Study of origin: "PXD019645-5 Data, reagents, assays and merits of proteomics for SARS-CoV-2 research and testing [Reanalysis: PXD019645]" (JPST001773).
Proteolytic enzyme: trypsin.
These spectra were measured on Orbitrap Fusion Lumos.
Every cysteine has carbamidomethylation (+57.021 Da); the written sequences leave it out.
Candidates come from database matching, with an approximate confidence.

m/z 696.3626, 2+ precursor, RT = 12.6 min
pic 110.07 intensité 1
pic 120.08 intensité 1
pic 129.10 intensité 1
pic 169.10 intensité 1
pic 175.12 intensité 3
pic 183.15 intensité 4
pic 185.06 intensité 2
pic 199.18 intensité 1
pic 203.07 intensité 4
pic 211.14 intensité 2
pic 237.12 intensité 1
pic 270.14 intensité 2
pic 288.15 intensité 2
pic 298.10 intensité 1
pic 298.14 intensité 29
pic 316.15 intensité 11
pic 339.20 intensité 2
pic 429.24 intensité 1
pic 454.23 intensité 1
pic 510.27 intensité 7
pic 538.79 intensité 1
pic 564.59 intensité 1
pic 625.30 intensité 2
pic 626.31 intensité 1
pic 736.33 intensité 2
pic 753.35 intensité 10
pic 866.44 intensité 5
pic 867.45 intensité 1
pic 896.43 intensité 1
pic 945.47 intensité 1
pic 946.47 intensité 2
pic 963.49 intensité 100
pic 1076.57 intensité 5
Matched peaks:
- y1 +R, 175.12
- y4 +TAY, 510.27
- y5 +D, 625.30
- y6 +Q, 753.35
- y7 +L, 866.44
- y8 +P, 963.49
- y9 +L, 1076.57
- y9^2, 538.79
- b2 +DS, 203.07
- b3 +L, 316.15
- b4 +L, 429.24
- y6-NH3, 736.33
- y8-H2O, 945.47
- y8-NH3, 946.47
- b2-H2O, 185.06
- b3-H2O, 298.14
- a3, 288.15
- int(LP-CO), 183.15
- int(LP), 211.14
- int(PLQ), 339.20
- int(PLQD), 454.23
- int(PLQDTA), 626.31
Leading candidate: DSLLPLQDTAYR - 0.99
Mods: none
Share of listed intensity explained: 93%
Cleavages seen: 8 of 11
Stretches of unproven order: D1-S2, T9-Y11